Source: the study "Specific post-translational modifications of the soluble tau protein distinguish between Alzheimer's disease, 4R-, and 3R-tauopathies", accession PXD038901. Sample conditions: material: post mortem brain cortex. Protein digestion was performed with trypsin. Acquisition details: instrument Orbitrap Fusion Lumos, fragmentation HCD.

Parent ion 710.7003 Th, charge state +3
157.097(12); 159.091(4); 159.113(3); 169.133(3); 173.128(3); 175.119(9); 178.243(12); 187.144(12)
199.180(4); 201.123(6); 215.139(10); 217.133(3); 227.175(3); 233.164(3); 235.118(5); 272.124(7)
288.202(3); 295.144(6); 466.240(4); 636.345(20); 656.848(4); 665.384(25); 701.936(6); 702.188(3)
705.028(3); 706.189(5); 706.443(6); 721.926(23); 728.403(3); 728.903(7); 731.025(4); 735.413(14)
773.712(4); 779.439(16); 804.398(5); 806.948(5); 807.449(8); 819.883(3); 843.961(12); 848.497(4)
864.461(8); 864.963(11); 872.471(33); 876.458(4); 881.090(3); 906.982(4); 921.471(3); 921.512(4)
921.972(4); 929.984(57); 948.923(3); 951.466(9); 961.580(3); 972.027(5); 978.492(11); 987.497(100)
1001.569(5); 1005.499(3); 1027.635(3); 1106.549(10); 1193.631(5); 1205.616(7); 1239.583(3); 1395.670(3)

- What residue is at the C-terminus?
  Residue: arginine (R).

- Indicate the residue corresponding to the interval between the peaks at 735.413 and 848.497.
  The difference is 113.084, which corresponds to leucine or isoleucine (L/I), residue mass 113.084.

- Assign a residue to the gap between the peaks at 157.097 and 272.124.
  The residue mass of aspartate (D) is 115.027, which matches the gap of 115.027.

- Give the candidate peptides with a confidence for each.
  GVDN(deam)GEDIPRDLLVGIYQR
How sure: 0.99

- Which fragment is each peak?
  y1: 175.119
y3: 466.240
y5: 636.345
y6: 735.413
y7: 848.497
y8: 961.580
y11^2: 665.384
y12^2: 721.926
y13^2: 779.439
y14^2: 843.961
y15^2: 872.471
y16^2: 929.984
y17^2: 987.497
b2: 157.097
b3: 272.124
b13: 1395.670
b18^2: 978.492
y16-NH3^2: 921.471
parent-NH3^3: 705.028
internal LL-CO: 199.180
internal LL: 227.175
y16-NH3^2 iso1: 921.972